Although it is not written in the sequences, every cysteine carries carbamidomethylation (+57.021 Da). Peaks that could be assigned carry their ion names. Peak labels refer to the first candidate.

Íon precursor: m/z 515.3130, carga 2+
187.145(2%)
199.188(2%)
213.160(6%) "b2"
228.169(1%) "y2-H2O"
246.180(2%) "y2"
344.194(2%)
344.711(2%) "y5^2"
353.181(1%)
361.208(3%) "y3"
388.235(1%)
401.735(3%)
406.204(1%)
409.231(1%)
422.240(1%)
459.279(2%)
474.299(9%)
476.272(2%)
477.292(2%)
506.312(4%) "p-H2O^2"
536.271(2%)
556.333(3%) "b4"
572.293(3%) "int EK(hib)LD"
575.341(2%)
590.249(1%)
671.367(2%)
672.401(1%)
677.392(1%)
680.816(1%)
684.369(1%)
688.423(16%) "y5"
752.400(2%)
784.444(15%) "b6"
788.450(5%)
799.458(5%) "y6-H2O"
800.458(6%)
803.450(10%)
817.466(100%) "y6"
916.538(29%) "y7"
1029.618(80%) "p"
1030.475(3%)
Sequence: LVEK(hib)LDVK
Confidence: strong
Not ruled out: nothing close
Chemical formula: C47H84N10O15 | Precursor error: -0.3 ppm | Matched intensity: 80% | Backbone bonds with an ion: 6 of 7 | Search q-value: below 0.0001 | Organism: Mus musculus

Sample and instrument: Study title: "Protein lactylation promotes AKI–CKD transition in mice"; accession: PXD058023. The material is from Mus musculus. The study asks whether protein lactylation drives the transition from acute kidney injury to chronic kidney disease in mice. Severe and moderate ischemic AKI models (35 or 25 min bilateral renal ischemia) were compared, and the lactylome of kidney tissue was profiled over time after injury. The sample: material: kidney. The protease here was trypsin. The instrument used was timsTOF Pro. Multiply charged fragments may be listed at their singly charged m/z, since the data were charge-deconvoluted.